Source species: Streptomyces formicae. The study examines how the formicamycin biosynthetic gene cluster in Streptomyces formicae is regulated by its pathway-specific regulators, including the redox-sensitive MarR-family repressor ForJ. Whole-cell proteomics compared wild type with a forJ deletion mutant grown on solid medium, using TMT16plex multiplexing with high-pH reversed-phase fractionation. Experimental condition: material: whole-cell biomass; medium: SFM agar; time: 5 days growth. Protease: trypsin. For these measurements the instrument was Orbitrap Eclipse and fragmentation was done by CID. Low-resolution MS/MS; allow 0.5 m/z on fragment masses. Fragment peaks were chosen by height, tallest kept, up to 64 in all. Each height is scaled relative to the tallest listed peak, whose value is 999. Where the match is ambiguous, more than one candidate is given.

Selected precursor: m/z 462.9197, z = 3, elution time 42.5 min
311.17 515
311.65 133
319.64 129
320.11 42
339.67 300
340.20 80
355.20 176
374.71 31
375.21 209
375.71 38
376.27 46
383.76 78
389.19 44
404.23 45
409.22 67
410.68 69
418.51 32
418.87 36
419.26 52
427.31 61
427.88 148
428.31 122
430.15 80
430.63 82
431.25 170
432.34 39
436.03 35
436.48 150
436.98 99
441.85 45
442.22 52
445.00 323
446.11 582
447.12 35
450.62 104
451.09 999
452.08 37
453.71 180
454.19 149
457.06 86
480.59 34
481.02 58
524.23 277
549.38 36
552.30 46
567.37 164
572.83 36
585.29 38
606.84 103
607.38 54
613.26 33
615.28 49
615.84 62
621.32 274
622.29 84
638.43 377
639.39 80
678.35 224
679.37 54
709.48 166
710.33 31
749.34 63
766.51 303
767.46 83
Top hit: [TMTpro]-VYAAGPPHDR, 99%
Molecular formula: C56[13C]7H96N16[15N]2O17; Matched intensity: 41%; Cleavages seen: 8 of 9; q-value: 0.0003; Protein: Putative cytochrome P450 hydroxylase (KY5_6284c, A0A291QI91); Protein's organism: Streptomyces formicae; Observed mass: 1385.737 Da; Residues whose order the peaks leave open: H8-D9
Fragment assignments: 311.17 = y(5)++; 339.67 = y(6)++; 404.23 = b(1); 409.22 = y(3)-H2O; 410.68 = y(8)++; 427.31 = y(3); 457.06 = parent-H2O+++; 524.23 = y(4); 567.37 = b(2); 606.84 = b(9)++; 621.32 = y(5); 622.29 = y(5) 13C; 638.43 = b(3); 639.39 = b(3) 13C; 678.35 = y(6); 679.37 = y(6) 13C; 709.48 = b(4); 710.33 = b(4) 13C; 749.34 = y(7); 766.51 = b(5); 767.46 = b(5) 13C